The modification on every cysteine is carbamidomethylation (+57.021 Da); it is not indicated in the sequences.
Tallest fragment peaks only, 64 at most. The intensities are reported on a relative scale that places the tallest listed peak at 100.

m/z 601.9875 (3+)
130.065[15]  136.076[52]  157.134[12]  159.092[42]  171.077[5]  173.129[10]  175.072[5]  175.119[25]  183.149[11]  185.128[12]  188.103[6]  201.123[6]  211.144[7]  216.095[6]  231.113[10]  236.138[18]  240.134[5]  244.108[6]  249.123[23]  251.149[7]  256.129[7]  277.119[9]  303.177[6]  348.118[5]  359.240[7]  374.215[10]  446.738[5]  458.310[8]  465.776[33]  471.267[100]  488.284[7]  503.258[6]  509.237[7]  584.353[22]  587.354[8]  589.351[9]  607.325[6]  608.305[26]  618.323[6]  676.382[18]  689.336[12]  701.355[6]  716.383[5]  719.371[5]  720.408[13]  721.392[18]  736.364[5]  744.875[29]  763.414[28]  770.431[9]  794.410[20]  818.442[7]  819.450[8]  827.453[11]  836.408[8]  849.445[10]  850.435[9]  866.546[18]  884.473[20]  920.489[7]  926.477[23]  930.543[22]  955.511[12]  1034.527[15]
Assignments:
W immonium 159.092
y(1) 175.119
int. LP-CO 183.149
int. LP 211.144
y(5)²⁺ 236.138
int. PAA 240.134
int. GW 244.108
b(2) 251.149
y(3) 303.177
y(4) 374.215
y(5) 471.267
b(4) 509.237
y(6) 584.353
b(5) 608.305
b(6) 721.392
y(7) 770.431
y(8) 827.453
b(7) 849.445
y(9) 884.473
b(8) 920.489
y(10) 955.511
b(10) 1034.527
Peptide: LHEEVLQAGGWLPAAGR
Match confidence: confident, 99%
Chemical formula: C81H126N24O23 | Calculated monoisotopic mass: 1802.9428 Da | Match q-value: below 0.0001 | From protein: Helicase (FRAAL0248, Q0RU19) | Protein's organism: Frankia alni

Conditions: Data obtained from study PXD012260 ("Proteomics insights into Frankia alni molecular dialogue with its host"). Sample origin: Frankia alni ACN14a. Sample details: strain: ACN14a. Proteins were subjected to digestion with trypsin. Mass spectrometer: Q Exactive.